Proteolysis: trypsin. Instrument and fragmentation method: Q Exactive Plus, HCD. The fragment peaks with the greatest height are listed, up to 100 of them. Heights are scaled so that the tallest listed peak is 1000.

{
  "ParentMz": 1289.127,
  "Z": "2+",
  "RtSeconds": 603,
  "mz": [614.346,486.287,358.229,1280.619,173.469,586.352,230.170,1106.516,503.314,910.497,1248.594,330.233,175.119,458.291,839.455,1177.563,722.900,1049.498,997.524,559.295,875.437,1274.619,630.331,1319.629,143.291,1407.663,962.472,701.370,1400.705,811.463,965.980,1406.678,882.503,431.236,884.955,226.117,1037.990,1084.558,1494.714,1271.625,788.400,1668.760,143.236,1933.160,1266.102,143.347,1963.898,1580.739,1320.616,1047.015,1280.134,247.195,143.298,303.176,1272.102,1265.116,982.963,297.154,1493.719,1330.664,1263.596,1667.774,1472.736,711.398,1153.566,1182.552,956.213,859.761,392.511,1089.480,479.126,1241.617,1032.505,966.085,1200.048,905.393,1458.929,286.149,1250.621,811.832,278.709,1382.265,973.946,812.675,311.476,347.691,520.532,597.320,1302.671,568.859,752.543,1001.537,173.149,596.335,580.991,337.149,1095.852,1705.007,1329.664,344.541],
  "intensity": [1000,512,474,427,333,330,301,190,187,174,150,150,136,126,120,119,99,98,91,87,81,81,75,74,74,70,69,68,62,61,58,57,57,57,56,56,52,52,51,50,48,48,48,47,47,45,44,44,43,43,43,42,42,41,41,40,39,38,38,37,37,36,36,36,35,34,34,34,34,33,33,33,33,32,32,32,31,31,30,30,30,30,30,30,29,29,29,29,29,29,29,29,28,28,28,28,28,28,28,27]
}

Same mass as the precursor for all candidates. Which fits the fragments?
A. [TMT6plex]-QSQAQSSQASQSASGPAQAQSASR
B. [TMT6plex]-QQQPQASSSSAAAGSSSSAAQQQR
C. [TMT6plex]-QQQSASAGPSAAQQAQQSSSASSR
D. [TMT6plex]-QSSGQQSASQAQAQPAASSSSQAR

Candidate B, [TMT6plex]-QQQPQASSSSAAAGSSSSAAQQQR.

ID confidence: near certain
Fragment assignments:
175.119: y1
303.176: y2
431.236: y3
559.295: y4
630.331: y5
701.370: y6
788.400: y7
875.437: y8
962.472: y9
1049.498: y10
1106.516: y11
1177.563: y12
1248.594: y13
1319.629: y14
1406.678: y15
1580.739: y17
1667.774: y18
1963.898: y21
358.229: b1
486.287: b2
614.346: b3
711.398: b4
839.455: b5
910.497: b6
997.524: b7
1084.558: b8
1329.664: b11
1400.705: b12
286.149: y2-NH3
1089.480: y11-NH3
973.946: y21-NH3++
596.335: b3-H2O
597.320: b3-NH3
1153.566: b9-H2O
330.233: a1
458.291: a2
586.352: a3
811.463: a5
882.503: a6
1280.134: prec-H2O++
1280.619: prec-NH3++
226.117: internal-QP
297.154: internal-PQA
230.170: intact tag
1330.664: b11 isotope